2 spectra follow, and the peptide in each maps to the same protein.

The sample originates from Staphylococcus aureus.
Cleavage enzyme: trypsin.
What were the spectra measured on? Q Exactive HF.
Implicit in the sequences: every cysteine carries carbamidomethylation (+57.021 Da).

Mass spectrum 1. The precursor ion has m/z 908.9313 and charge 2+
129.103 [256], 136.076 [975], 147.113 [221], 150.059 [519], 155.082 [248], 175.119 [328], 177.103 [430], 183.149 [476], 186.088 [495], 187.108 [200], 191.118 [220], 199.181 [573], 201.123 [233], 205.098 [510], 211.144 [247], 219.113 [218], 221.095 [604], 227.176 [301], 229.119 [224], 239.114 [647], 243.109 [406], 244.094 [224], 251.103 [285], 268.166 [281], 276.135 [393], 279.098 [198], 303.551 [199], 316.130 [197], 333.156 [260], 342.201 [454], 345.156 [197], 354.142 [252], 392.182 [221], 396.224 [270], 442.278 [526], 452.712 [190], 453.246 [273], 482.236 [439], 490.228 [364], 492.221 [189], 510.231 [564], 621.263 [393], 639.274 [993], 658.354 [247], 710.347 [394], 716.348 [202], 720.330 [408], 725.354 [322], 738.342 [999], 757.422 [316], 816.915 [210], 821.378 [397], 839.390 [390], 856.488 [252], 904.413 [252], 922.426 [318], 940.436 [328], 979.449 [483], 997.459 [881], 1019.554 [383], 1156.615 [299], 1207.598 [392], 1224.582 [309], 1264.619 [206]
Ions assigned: 738.342 -> b7 | 639.274 -> b6 | 997.459 -> b10 | 239.114 -> b2 | 221.095 -> y2 | 510.231 -> b5 | 150.059 -> y1 | 205.098 -> int. GF | 186.088 -> int. GQ | 979.449 -> b10-H2O | 183.149 -> int. PL-CO | 482.236 -> a5 | 177.103 -> int. GF-CO | 720.330 -> b7-H2O | 243.109 -> int. GQG | 821.378 -> b8-H2O | 710.347 -> a7 | 621.263 -> b6-H2O | 276.135 -> int. GFA | 1207.598 -> b12 | 839.390 -> b8 | 490.228 -> b10-H2O²⁺ | 940.436 -> b9 | 725.354 -> b15²⁺ | 922.426 -> b9-H2O | 268.166 -> int. GPL | 453.246 -> int. PLGQG | 396.224 -> int. PLGQ | 333.156 -> int. QGF | 354.142 -> b3 | 155.082 -> int. GP | 211.144 -> int. PL | 201.123 -> int. VT | 229.119 -> int. VE | 191.118 -> int. FA-CO | 219.113 -> int. FA | 1264.619 -> b13 | 716.348 -> b15-H2O²⁺ | 492.221 -> b5-H2O
Top candidate: HTDGVEVTTGPLGQGFAM
Match confidence: firm, 99%
Alternatives: n/a

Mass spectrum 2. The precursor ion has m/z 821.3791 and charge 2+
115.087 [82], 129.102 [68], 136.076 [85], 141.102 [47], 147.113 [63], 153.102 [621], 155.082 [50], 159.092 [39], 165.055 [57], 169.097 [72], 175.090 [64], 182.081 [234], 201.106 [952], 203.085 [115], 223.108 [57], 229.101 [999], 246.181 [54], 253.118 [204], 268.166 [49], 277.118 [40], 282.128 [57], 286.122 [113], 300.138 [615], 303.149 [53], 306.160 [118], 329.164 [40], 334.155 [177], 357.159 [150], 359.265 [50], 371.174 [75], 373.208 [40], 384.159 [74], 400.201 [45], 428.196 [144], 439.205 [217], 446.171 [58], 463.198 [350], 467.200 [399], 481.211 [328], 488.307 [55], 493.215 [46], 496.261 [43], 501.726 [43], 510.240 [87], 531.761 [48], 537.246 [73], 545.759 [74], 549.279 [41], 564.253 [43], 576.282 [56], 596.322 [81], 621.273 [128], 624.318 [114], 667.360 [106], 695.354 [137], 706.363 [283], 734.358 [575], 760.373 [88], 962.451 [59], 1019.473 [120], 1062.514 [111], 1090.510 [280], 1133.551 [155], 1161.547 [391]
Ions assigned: 300.138 -> int. APM | 734.358 -> b8 | 467.200 -> b5 | 1161.547 -> b13 | 463.198 -> y4-H2O | 481.211 -> y4 | 706.363 -> a8 | 1090.510 -> b12 | 182.081 -> y1 | 439.205 -> a5 | 253.118 -> y2 | 1133.551 -> a13 | 357.159 -> int. PMGA | 428.196 -> int. PMGAA | 621.273 -> b7 | 1019.473 -> b11 | 286.122 -> int. PMG | 1062.514 -> a12 | 510.240 -> b11²⁺ | 136.076 -> imm Y | 371.174 -> int. AAPM | 384.159 -> y3 | 545.759 -> b12²⁺ | 537.246 -> b12-NH3²⁺ | 962.451 -> b10 | 268.166 -> int. PGL | 501.726 -> b11-NH3²⁺ | 564.253 -> b6 | 496.261 -> int. PGLPM
Top candidate: ANSGHPGLPMGAAPMAY
Match confidence: firm, 99%
Alternatives: n/a

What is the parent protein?
Transketolase (tkt, P66962).

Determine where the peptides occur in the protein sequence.
ANSGHPGLPMGAAPMAY (24-40), HTDGVEVTTGPLGQGFAM (106-123).

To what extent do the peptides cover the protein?
The peptides include 35 of the 662 residues of the protein (5%).